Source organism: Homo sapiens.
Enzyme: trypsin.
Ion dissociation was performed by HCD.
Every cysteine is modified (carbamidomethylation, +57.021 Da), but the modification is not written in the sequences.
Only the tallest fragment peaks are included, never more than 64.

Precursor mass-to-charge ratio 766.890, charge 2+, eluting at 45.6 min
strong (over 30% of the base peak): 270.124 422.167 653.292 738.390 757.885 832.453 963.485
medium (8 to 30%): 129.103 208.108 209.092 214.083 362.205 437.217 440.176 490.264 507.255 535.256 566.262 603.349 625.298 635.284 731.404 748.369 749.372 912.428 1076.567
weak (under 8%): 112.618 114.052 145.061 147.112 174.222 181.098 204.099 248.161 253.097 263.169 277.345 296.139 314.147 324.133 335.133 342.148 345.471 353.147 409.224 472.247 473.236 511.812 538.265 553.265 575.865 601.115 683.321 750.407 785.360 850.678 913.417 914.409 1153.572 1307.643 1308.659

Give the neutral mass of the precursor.
Mass (neutral) 1531.765 Da, computed as (m/z − 1.00728) × 2.

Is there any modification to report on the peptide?
No.

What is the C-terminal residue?
It is lysine (K).

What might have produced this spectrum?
{"QPSGSLMTQIQNTK": 0.99}

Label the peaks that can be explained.
129.103 y_1-18
145.061 internal SG
147.112 y_1
208.108 b_2-18
209.092 b_2-17
248.161 y_2
353.147 b_4-17
362.205 y_3
440.176 b_5-17
472.247 y_4-18
473.236 y_4-17
490.264 y_4
553.265 b_6-17
603.349 y_5
683.321 b_7-18
731.404 y_6
757.885 prec-18^2
785.360 b_8-17
832.453 y_7
912.428 b_9-18
913.417 b_9-17
963.485 y_8
1076.567 y_9
1153.572 b_11-18
1307.643 y_12

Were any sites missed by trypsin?
None present.

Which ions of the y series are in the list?
y1, y2, y3, y4, y5, y6, y7, y8, y9 and y12.

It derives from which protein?
Hormonally up-regulated neu tumor-associated kinase (HUNK, P57058), residues 466 to 479.

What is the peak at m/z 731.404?
At m/z 731.404 the ion is y_6, which denotes the last 6 residues (QIQNTK), charge 1+.